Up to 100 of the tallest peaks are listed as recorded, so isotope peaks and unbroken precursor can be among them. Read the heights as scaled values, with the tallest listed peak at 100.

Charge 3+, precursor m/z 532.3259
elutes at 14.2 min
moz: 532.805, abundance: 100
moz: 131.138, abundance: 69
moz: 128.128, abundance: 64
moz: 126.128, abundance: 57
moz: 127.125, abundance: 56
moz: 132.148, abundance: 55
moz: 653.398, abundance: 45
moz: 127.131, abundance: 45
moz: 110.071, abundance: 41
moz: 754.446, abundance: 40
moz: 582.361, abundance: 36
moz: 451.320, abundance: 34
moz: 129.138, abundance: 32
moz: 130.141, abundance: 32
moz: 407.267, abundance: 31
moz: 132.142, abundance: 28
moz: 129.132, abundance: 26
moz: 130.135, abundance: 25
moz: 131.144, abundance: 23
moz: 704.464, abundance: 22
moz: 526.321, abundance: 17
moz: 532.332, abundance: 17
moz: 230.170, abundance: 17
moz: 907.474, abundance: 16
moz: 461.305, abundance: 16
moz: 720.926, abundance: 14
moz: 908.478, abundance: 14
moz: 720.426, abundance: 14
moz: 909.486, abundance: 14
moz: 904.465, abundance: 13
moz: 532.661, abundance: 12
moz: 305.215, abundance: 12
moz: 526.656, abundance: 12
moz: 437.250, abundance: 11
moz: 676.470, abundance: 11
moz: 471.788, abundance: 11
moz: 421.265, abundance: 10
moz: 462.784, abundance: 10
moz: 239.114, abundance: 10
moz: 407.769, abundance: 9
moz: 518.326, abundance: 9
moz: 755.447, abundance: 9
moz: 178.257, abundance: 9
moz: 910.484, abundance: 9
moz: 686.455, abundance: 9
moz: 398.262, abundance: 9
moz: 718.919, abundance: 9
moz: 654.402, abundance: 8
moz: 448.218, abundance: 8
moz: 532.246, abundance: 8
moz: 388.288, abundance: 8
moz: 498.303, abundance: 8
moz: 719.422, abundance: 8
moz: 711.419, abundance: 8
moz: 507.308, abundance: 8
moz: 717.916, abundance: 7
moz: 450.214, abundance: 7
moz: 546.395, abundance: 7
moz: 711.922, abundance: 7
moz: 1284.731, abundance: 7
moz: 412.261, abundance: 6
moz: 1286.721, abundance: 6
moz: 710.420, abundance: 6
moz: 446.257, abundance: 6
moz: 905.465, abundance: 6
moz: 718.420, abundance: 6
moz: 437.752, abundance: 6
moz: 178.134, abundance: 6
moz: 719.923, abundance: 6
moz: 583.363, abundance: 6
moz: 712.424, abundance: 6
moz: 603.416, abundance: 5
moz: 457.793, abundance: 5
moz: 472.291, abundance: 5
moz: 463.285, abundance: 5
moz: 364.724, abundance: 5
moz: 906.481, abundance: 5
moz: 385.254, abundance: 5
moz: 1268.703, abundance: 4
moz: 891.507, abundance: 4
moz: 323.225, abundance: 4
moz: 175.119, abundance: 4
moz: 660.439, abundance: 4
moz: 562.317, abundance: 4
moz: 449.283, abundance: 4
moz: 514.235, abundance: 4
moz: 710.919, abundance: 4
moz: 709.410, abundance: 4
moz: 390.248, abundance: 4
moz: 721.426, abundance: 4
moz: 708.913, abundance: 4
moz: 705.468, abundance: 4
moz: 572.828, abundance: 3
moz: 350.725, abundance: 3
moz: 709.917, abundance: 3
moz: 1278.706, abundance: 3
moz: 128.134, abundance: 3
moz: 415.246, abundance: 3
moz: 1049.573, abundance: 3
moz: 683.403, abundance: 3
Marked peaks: 451.32 [y1 +K(tmtpro)]; 582.36 [y2 +M]; 653.40 [y3 +A]; 754.45 [y4 +T]; 891.51 [y5 +H]; 446.26 [y5²⁺]; 1049.57 [y7 +GT]; 546.40 [b2 +IK(tmtpro)]; 603.42 [b3 +G]; 704.46 [b4 +T]; 421.27 [b5²⁺ +H]; 471.79 [b6²⁺ +T]; 507.31 [b7²⁺ +A]; 572.83 [b8²⁺ +M]; 437.25 [y5-H2O²⁺]; 686.46 [b4-H2O]; 412.26 [b5-H2O²⁺]; 462.78 [b6-H2O²⁺]; 498.30 [b7-H2O²⁺]; 676.47 [a4]; 526.32 [p-H2O³⁺]; 239.11 [internal-TH]; 110.07 [H immonium]; 305.22 [tag ion]; 126.13 [tag reporter]; 127.13 [tag reporter]; 127.13 [tag reporter]; 128.13 [tag reporter]; 128.13 [tag reporter]; 129.13 [tag reporter]; 129.14 [tag reporter]; 130.14 [tag reporter]; 130.14 [tag reporter]; 131.14 [tag reporter]; 131.14 [tag reporter]; 132.14 [tag reporter]; 132.15 [tag reporter]; 437.75 [y5-H2O²⁺ iso1]; 463.29 [b6-H2O²⁺ iso1]; 472.29 [b6²⁺ iso1]; 526.66 [p-H2O³⁺ iso1]; 583.36 [y2 iso1]; 654.40 [y3 iso1]; 705.47 [b4 iso1]; 755.45 [y4 iso1]
Proposed peptides:
1. IK(tmtpro)GTHTAMK(tmtpro) - 0.99
Elemental formula: C58[13C]14H125N15[15N]4O18S
Monoisotopic mass: 1593.9522 Da
Bond coverage: 7 of 8
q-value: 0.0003
Protein: Electron transfer flavoprotein-ubiquinone oxidoreductase, mitochondrial (Etfdh, Q921G7)
Species: Mus musculus
Precursor neutral mass: 1593.956 Da

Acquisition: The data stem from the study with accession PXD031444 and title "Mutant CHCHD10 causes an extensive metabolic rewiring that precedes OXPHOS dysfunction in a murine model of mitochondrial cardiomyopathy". Sample origin: Mus musculus. Sample details: material: heart. The proteins were cleaved with trypsin. Note that the data were acquired on Orbitrap Fusion Lumos with HCD fragmentation.